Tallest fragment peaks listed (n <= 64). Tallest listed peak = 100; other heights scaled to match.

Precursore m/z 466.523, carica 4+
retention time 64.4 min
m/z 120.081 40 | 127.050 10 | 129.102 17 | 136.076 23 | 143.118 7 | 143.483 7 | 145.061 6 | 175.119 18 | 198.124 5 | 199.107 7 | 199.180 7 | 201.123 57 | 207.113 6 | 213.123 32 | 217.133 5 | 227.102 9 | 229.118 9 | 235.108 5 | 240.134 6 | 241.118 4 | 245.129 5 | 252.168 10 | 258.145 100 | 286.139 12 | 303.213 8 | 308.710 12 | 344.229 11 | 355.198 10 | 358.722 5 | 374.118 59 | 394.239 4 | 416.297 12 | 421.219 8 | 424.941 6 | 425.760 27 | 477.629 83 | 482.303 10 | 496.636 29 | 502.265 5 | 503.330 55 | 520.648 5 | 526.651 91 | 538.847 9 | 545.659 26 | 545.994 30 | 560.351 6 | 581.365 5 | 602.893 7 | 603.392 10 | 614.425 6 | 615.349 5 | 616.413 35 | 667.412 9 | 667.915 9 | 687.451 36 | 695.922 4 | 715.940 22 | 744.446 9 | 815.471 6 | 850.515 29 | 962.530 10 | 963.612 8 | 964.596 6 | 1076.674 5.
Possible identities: {"(cam)-DIFPEKLIYALSIKR": "low, 40%", "D(cam)IFPEKLIYALSIKR": "very low, 30%", "none of these": "very low, 30%"}
The peaks do not settle the modification site.
Ions assigned (top candidate):
* 120.081 = immonium F
* 136.076 = immonium Y
* 145.061 = a1
* 175.119 = y1
* 199.107 = int PE-CO
* 201.123 = int LS
* 207.113 = int YA-CO
* 217.133 = int FP-CO
* 227.102 = int PE
* 235.108 = int YA
* 245.129 = int FP
* 252.168 = y4(2+)
* 258.145 = a2
* 286.139 = b2
* 303.213 = y2
* 308.710 = y5(2+)
* 344.229 = y6(2+)
* 355.198 = int PEK
* 416.297 = y3
* 425.760 = y7(2+)
* 477.629 = y12(3+)
* 482.303 = y8(2+)
* 502.265 = int FPEK
* 503.330 = y4
* 526.651 = y13(3+)
* 538.847 = y9(2+)
* 581.365 = int PEKLI
* 602.893 = y10(2+)
* 603.392 = y10(2+) 13C
* 616.413 = y5
* 667.412 = y11(2+)
* 667.915 = y11(2+) 13C
* 687.451 = y6
* 715.940 = y12(2+)
* 850.515 = y7
* 1076.674 = y9

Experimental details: The sample is from Caenorhabditis elegans. Conditions of this sample: treatment: BS3 cross-linking; dose: 0.5 mM BS3; extract: in-gel trypsin digest of cross-linked bands. Protease for the digest: trypsin. Instrument | Orbitrap Ascend.